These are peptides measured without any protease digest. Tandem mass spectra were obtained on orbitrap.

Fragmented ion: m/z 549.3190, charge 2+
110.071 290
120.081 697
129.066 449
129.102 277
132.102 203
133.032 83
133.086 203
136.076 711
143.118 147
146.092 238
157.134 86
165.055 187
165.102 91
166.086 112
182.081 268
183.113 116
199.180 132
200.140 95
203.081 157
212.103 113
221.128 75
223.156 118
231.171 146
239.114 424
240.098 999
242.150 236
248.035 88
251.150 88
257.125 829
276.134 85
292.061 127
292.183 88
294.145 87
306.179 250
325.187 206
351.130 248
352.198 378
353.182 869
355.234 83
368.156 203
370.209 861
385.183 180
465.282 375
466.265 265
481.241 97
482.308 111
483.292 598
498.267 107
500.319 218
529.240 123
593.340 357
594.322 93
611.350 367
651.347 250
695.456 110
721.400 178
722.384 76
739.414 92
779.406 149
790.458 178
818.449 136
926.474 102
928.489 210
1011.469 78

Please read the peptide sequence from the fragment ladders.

The precursor is at m/z 549.3190, its charge is 2+, and its neutral mass is 1096.623 Da.

From a start of one proton (1.007), the b ions read from the N-terminal end:
b2 257.125: +256.118 = possibly Q + Q
b3 370.209: +113.084 = L/I
b4 483.292: +113.083 = L/I
b5 611.350: +128.058 = Q
b6 739.414: +128.064 = Q
The last b ion falls 340.21 short of MH+ minus water, which corresponds to an unresolved gap

So far the sequence reads [gap 256.118]LLQQ[gap 340.21], with masses in place of the unread parts. Any L could be I.

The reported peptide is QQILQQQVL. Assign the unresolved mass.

The gap of 256.118 is QQ, calculated 256.117.
The gap of 340.21 is QVL, calculated 340.211.
Calculated mass 1096.624 Da; observed 1096.623 Da.

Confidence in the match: 99%
Fragment matches: [(132.102, "y1 +L"), (231.171, "y2 +V"), (257.125, "b2 +QQ"), (370.209, "b3 +I"), (483.292, "b4 +L"), (611.350, "b5 +Q"), (739.414, "b6 +Q"), (239.114, "b2-H2O"), (240.098, "b2-NH3"), (352.198, "b3-H2O"), (353.182, "b3-NH3"), (465.282, "b4-H2O"), (466.265, "b4-NH3"), (593.340, "b5-H2O"), (594.322, "b5-NH3"), (721.400, "b6-H2O"), (722.384, "b6-NH3"), (242.150, "internal-QI"), (355.234, "internal-QIL"), (385.183, "internal-QQQ"), (498.267, "internal-LQQQ")]